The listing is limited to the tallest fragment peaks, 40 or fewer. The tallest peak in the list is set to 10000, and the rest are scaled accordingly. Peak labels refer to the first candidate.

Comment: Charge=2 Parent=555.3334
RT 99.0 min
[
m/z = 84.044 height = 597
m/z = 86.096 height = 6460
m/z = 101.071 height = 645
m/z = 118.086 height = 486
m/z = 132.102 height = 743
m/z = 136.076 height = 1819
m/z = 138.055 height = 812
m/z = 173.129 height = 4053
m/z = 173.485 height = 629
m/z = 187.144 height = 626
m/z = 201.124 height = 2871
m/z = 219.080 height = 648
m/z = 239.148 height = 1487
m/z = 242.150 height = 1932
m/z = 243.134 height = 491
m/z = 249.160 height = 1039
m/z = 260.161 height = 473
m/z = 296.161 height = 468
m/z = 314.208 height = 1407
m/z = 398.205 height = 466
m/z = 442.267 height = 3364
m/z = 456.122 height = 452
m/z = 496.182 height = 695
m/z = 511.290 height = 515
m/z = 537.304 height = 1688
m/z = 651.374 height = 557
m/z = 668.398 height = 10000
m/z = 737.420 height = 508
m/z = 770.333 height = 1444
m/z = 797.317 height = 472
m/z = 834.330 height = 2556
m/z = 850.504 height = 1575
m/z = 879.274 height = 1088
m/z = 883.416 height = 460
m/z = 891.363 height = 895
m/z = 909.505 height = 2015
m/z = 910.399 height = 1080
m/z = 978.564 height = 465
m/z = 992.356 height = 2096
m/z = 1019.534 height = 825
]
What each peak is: imm. Q-NH3 = 84.044, imm. L/I = 86.096, imm. Q = 101.071, y1 = 132.102, a2 = 173.129, b2 = 201.124, y2-H2O = 242.150, y2-NH3 = 243.134, y2 = 260.161, int. PPT = 296.161, b3 = 314.208, b4 = 442.267, int. PPTLQ = 537.304, y6-NH3 = 651.374, y6 = 668.398, b7 = 737.420, b8 = 850.504, b9 = 978.564
Putative IDs:
- SLLQPPTLQL, 99%
Mods: none | Elemental formula: C51H88N12O15 | Calculated mass: 1108.6492 Da | Precursor error: +2.7 ppm | Backbone bonds with an ion: 6 of 9 | Species: Homo sapiens | Measured neutral mass: 1108.652 Da

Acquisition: Origin (species): Homo sapiens. Sample details: run type: fraction series; strain: SK-N-MC expressing HLA-A*02:01; material: cells; health: Ewing sarcoma; treatment: untreated; extract: HLA class I peptides (bb7.2 immunoprecipitation); fraction: 2. The peptides went into the measurement without being digested by a protease. The spectra were recorded on Orbitrap Fusion.